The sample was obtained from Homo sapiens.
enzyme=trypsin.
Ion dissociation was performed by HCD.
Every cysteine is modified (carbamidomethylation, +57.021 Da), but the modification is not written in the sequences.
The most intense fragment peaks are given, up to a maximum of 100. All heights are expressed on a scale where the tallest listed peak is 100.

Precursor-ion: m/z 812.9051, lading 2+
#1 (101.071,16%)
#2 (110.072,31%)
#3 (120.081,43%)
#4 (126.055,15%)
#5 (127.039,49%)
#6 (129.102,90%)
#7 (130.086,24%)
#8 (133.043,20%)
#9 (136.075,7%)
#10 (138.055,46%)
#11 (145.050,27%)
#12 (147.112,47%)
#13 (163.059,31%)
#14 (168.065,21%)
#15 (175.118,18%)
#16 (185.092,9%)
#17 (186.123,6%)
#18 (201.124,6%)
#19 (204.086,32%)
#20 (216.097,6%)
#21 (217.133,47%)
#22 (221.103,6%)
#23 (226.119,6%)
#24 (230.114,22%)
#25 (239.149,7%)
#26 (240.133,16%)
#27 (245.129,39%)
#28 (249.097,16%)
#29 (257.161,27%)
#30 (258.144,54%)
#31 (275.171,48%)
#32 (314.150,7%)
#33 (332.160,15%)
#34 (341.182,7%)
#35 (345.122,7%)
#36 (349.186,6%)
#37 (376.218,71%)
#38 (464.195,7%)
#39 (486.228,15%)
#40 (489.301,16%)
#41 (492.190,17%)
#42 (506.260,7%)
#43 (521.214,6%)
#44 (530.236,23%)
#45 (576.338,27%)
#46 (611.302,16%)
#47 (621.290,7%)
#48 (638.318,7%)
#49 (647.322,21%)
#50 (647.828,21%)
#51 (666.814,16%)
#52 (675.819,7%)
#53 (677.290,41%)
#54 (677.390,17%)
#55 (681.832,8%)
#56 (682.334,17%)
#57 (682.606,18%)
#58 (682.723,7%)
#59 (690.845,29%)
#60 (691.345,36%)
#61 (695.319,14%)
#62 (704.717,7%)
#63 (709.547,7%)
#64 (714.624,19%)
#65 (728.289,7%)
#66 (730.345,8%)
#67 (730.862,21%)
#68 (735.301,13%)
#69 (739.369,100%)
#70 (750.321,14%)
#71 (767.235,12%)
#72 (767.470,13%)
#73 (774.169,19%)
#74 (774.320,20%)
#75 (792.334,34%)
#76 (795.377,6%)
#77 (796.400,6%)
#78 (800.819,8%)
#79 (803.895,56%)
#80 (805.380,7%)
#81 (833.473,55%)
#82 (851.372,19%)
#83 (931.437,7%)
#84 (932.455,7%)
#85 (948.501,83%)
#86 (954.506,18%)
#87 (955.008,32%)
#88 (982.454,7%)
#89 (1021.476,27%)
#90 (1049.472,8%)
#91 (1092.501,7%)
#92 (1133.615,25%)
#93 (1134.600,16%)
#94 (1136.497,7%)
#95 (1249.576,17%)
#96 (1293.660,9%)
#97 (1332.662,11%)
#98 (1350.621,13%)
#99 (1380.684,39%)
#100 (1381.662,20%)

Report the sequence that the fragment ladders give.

With a charge of 2+, the precursor at m/z 812.9051 amounts to 1623.796 Da as a neutral molecule.

y ions: C-terminus first, starting mass water plus a proton (19.018):
y1 147.112: +128.094 = K
y2 275.171: +128.059 = Q
y3 376.218: +101.047 = T
y4 489.301: +113.083 = L/I
y5 576.338: +87.037 = S
y6 677.390: +101.052 = T
y 833.473: +156.083 = maybe R, or G + V; order not shown
y 948.501: +115.028 = possibly D
y 1133.615: +185.114 = maybe G + K; order not shown
y 1293.660: +160.045 = C(+57.02)
y 1380.684: +87.024 = S
MH+ minus the last y ion: 244.12 = maybe F + P, or L/I + M; order not shown

The b series is read from the N-terminus and starts from a proton (1.007):
b2 245.129: +244.122 = maybe F + P, or L/I + M; order not shown
b3 332.160: +87.031 = S
b4 492.190: +160.030 = C(+57.02)
b 792.334: +300.144 = unidentified residues
b 1049.472: +257.138 = maybe E + K, or R + T; order not shown
b 1136.497: +87.025 = S
b 1249.576: +113.079 = L/I
b 1350.621: +101.045 = T
Subtracting water and the last b ion from MH+: 256.17 = maybe K + K, or K + Q; order not shown

What the steps support is (244.122 Da)SC(185.114 Da)(115.028 Da)(156.083 Da)TSLTQK; they leave the rest open. L stands for leucine or isoleucine, which have the same mass.

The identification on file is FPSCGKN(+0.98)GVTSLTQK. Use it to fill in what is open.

The gap of 244.122 is FP, calculated 244.121.
The gap of 185.114 is GK, calculated 185.116.
The gap of 115.028 is N(+0.98), calculated 115.027.
The gap of 156.083 is GV, calculated 156.090.
The whole peptide comes to 1623.793 Da, against 1623.796 measured.

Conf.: confident
Fragment annotation: 739.369 y(14)++ | 129.102 y(1)-H2O | 948.501 y(9) | 376.218 y(3) | 803.895 prec-H2O++ | 833.473 y(8) | 258.144 y(2)-NH3 | 275.171 y(2) | 147.112 y(1) | 217.133 a(2) | 120.081 immonium F | 245.129 b(2) | 1380.684 y(13) | 691.345 y(13)++ M+1 | 792.334 b(7) | 690.845 y(13)++ | 576.338 y(5) | 1021.476 a(10) | 257.161 y(2)-H2O | 1133.615 y(11) | 130.086 y(1)-NH3 | 530.236 int(PSCGK) | 230.114 int(TQ) | 730.862 y(14)-NH3++ | 647.828 y(12)++ M+1 | 647.322 y(12)++ | 774.320 b(7)-H2O | 133.043 immonium C(cam) | 1249.576 b(12) | 682.334 y(13)-NH3++ | 492.190 b(4) | 677.390 y(6) | 101.071 immonium Q | 489.301 y(4) | 666.814 b(13)-H2O++ | 332.160 b(3) | 1350.621 b(13) | 1293.660 y(12) | 185.092 int(PS) | 681.832 y(13)-H2O++ | 1049.472 b(10) | 638.318 y(12)-H2O++ | 345.122 int(PSC) | 675.819 b(13)++ | 314.150 b(3)-H2O | 1136.497 b(11) | 464.195 a(4) | 186.123 int(GK) | 201.124 int(VT)